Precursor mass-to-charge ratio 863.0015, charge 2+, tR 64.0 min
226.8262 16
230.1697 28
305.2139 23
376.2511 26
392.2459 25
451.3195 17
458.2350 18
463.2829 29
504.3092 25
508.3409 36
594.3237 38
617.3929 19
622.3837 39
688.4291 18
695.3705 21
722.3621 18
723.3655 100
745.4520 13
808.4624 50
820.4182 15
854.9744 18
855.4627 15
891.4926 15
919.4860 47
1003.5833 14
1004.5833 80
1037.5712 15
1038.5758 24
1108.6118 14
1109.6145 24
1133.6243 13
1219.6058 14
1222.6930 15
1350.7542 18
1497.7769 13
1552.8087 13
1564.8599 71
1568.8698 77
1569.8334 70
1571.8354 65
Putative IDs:
  (tmtpro)-AQLAGPVVLNPGER, 0.90
Modified residues: a TMTpro tag on the N-terminus | Molecular formula: C70[13C]7H130N20[15N]2O22 | Calculated mass: 1723.9906 Da | Error: -1.2 ppm | Intensity explained: 14% | Bond coverage: 6 of 13 | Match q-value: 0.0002 | Source protein: Deoxyuridine 5'-triphosphate nucleotidohydrolase (dut, P61906) | Protein positions: 33-46 | Protein's organism: Bdellovibrio bacteriovorus | Measured neutral mass: 1723.988 Da | Stretches of unproven order: P6-N10, P11-R14
Explained peaks:
ion	m/z
y4	458.2350
y10	1037.5712
y11	1108.6118
b1	376.2511
b2	504.3092
b3	617.3929
b4	688.4291
b5	745.4520
intact tag	305.2139
Probable co-eluting peptide: (tmtpro)-SAMEPVWNGK(tmtpro) (2+), giving y1 451.3195, b2 463.2829, y2 508.3409, b3 594.3237, y3 622.3837, b4 723.3655, y4 808.4624, b5 820.4182, b6 919.4860, y6 1004.5833, y7 1133.6243, b8 1219.6058

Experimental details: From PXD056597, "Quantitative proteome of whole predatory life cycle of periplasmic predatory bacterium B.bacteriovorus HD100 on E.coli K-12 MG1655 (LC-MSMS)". The analysed material came from Bdellovibrio bacteriovorus HD100. Experimental condition: strain: HD100 and K-12 MG1655; material: cell pellet; genotype: wild type; medium: Ca/HEPES buffer. Proteolytic enzyme: trypsin. Instrument used: Orbitrap Fusion Lumos.